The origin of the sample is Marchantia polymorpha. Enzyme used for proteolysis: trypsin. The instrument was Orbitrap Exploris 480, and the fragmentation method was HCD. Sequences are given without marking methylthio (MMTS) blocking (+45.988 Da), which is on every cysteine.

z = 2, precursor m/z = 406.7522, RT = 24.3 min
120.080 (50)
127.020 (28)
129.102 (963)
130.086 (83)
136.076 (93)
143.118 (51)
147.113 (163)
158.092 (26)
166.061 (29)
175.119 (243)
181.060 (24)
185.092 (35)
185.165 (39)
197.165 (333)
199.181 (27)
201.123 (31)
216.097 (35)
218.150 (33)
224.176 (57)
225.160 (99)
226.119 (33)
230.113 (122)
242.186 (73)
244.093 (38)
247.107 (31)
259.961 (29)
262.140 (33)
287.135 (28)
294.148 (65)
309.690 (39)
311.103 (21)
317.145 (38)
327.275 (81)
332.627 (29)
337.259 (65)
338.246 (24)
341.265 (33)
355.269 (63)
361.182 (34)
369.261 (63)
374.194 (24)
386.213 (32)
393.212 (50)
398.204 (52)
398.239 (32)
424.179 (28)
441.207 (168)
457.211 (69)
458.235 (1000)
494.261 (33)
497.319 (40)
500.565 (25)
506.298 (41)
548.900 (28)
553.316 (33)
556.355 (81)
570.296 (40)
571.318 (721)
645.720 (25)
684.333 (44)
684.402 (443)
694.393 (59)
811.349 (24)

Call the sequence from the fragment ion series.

The 2+ precursor ion, m/z 406.7522, has neutral mass 811.490 Da.

y ions in order from the C-terminus, measured from water plus a proton (19.018):
y1 175.119: +156.101 = R
y(n) 361.182: +186.063 = a gap that could be W, or A + D, or E + G
y(n) 458.235: +97.053 = P
y(n) 571.318: +113.083 = L/I
y(n) 684.402: +113.084 = L/I
Subtracting the last y ion from MH+: 128.10 = K

Beginning at a proton (1.007), read the b ions from the N-terminus:
b2 242.186: +241.179 = a gap that could be K + L/I
b3 355.269: +113.083 = L/I

From these steps alone: KLLP<gap 186.063>R. Leu and Ile weigh the same, so both are written L.

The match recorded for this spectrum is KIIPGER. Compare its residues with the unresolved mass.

GE accounts for the 186.063 gap (calc. 186.064).
Whole peptide: calculated 811.492 Da, measured 811.490.

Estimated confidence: 0.99
Fragment ions:
158.092	y1-NH3
175.119	y1
218.150	b4-NH3++
224.176	b2-H2O
225.160	b2-NH3
242.186	b2
287.135	y2-NH3
327.275	a3
337.259	b3-H2O
338.246	b3-NH3
355.269	b3
361.182	y3
398.239	prec-NH3++
441.207	y4-NH3
458.235	y4
571.318	y5
684.402	y6